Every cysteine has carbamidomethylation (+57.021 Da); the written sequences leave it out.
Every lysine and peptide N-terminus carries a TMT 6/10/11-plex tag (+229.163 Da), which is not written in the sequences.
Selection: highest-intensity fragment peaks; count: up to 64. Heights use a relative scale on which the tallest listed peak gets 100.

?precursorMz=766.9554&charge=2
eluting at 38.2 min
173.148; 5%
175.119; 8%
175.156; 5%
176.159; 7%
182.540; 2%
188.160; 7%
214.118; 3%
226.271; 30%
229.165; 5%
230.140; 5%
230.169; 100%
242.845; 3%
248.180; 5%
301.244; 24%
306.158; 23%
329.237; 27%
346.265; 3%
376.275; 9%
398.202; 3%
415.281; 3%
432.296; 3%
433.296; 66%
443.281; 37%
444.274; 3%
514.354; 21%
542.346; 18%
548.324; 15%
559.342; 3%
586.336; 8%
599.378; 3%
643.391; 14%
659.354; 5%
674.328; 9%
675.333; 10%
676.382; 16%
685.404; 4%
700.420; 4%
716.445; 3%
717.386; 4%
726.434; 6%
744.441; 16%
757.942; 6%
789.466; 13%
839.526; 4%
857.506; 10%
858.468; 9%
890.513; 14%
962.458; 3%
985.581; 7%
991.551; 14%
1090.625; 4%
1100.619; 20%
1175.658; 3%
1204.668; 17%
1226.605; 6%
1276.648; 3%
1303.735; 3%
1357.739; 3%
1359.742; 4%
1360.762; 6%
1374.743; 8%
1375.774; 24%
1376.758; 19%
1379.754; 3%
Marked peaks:
* 214.118 = NV internal
* 230.169 = tag ion
* 301.244 = a1
* 329.237 = b1
* 376.275 = y1
* 415.281 = a2
* 433.296 = y2
* 443.281 = b2
* 514.354 = a3
* 542.346 = b3
* 548.324 = y3
* 643.391 = b4
* 659.354 = y4-NH3
* 676.382 = y4
* 716.445 = a5
* 726.434 = b5-H2O
* 744.441 = b5
* 757.942 = p-H2O^2
* 789.466 = y5
* 839.526 = b6-H2O
* 890.513 = y6
* 985.581 = b7
* 991.551 = y7
* 1090.625 = y8
* 1100.619 = b8
* 1204.668 = y9
Candidate: VNVTTLQDGK (0.99)
Elemental formula: C61[13C]8H119N15[15N]2O21
Precursor mass error: -0.9 ppm
Explained intensity: 64%
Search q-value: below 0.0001
Protein match: DNA excision repair protein ERCC-6-like (ERCC6L, Q2NKX8)
Neutral mass: 1531.896 Da
Stretches of unproven order: none

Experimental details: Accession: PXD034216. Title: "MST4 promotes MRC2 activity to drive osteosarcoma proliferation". The sample was obtained from Homo sapiens. Sample conditions: strain: SaOS-2; material: osteosarcoma cells; tmt mix: MST4 overexpression and empty vector control, three replicates each. The protease used was trypsin. Which instrument and fragmentation? Orbitrap Fusion and HCD.